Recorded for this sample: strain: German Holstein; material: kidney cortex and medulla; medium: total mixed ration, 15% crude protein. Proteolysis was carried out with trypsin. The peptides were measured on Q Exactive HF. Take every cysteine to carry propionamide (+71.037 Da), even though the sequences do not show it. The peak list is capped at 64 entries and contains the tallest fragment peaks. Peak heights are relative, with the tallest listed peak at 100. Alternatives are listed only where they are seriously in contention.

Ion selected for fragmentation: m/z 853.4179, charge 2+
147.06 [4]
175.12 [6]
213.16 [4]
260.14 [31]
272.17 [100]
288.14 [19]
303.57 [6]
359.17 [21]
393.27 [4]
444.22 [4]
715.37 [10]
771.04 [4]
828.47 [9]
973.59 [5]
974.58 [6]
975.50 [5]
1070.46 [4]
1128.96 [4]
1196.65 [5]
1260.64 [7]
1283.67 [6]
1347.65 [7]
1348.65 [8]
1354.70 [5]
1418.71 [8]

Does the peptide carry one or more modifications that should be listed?
Yes (oxidation on M8).

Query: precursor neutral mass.
Subtract 1.00728 from the m/z and multiply the result by 2: 1704.821 Da.

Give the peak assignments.
175.12 (y1), 272.17 (y2), 444.22 (y4), 715.37 (y7), 828.47 (y8), 975.50 (y9), 1260.64 (y12), 1347.65 (y13), 1418.71 (y14), 288.14 (b2), 359.17 (b3), 1283.67 (y13-64), 1354.70 (y14-64), 147.06 (a1), 260.14 (a2), 1348.65 (y13+i)

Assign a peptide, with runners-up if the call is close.
CLASGEVM(ox)ISALGDPR - 99%

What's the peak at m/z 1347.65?
At m/z 1347.65: y13, corresponding to the last 13 residues (SGEVMISALGDPR), charge 1+.

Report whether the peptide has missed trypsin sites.
No.

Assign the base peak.
At m/z 272.17: y2, corresponding to the last 2 residues (PR), charge 1+.

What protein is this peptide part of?
Methanethiol oxidase (SELENBP1, Q2KJ32), residues 141 to 156.